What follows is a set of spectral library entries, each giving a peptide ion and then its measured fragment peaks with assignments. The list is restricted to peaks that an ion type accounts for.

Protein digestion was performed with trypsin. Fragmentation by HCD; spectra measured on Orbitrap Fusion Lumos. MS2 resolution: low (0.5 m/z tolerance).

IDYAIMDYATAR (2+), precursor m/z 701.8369
175.09[8.7] <y1>;
201.13[20.6] <a2>;
211.14[9.6] <b2-H2O>;
229.09[36.6] <b2>;
246.15[4.7] <y2>;
347.27[5.9] <y3>;
392.17[26.9] <b3>;
393.15[4.6] <b3 isotope>;
418.30[10.6] <y4>;
435.30[6.8] <a4>;
463.18[19.9] <b4>;
564.29[4.3] <y5-NH3>;
581.36[42.8] <y5>;
582.36[14.2] <y5 isotope>;
696.35[32.3] <y6>;
697.32[8.4] <y6 isotope>;
827.43[100.0] <y7>;
828.45[36.7] <y7 isotope>;
940.48[60.7] <y8>;
941.47[27.6] <y8 isotope>;
1011.58[46.1] <y9>;
1012.58[21.2] <y9 isotope>;
1174.59[26.0] <y10>;
1175.66[12.2] <y10 isotope>;
1289.65[21.9] <y11>;
1290.61[11.6] <y11 isotope>
Reliability: 99%

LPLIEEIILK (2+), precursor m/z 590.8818
183.15[24.0] <a2>;
211.18[25.2] <b2>;
324.24[13.9] <b3>;
373.19[9.0] <y3 or y6 2+>;
409.29[10.7] <a4>;
534.51[100.0] <y9 2+>;
598.35[8.6] <y5-NH3>;
695.38[16.4] <b6>;
744.51[24.1] <y6>;
808.49[10.4] <b7>;
857.57[25.4] <y7>;
970.62[36.4] <y8>;
971.58[18.0] <y8 isotope>;
1067.76[10.0] <y9>
Reliability: 99%

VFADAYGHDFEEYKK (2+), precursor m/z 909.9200
219.21[75.1] <a2>;
247.19[70.9] <b2>;
275.25[41.7] <y2>;
438.33[40.7] <y3>;
658.45[48.0] <y10 2+>;
751.58[50.6] <y12 2+>;
787.10[79.3] <y13 2+>;
843.59[69.7] <y6>;
860.67[80.0] <y14 2+>;
958.53[48.0] <y7>;
1095.60[43.1] <y8>;
1152.58[100.0] <y9>;
1153.59[56.2] <y9 isotope>;
1315.63[65.0] <y10>;
1316.65[46.6] <y10 isotope>;
1381.60[48.0] <b12>
Reliability: 99%